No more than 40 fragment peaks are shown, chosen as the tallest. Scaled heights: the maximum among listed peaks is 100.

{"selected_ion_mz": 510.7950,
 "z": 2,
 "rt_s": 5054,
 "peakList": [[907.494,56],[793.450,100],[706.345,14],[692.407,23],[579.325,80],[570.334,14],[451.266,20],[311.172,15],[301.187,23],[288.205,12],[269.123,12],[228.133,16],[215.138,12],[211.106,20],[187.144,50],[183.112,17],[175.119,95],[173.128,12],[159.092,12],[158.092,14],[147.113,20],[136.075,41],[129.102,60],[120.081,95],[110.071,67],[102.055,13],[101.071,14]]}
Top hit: INTLQYIR
Reliability: 0.99
Other contenders: -
Mods: none; Formula: C46H77N13O13; Calculated monoisotopic mass: 1019.5764 Da; Precursor mass error: -0.9 ppm; Matched intensity: 65%; Bond coverage: 7 of 7; Stretches of unproven order: none
Fragment ions: {"175.119": "y1", "288.205": "y2", "451.266": "y3", "579.325": "y4", "692.407": "y5", "793.450": "y6", "907.494": "y7", "228.133": "b2", "570.334": "b5", "158.092": "y1-NH3", "211.106": "b2-NH3", "311.172": "b3-H2O", "301.187": "a3", "187.144": "int(TL-CO)", "215.138": "int(TL)", "101.071": "imm. Q", "136.075": "imm. Y"}

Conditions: Proteins were cut into peptides with trypsin. Measurements were performed with Q Exactive as the instrument.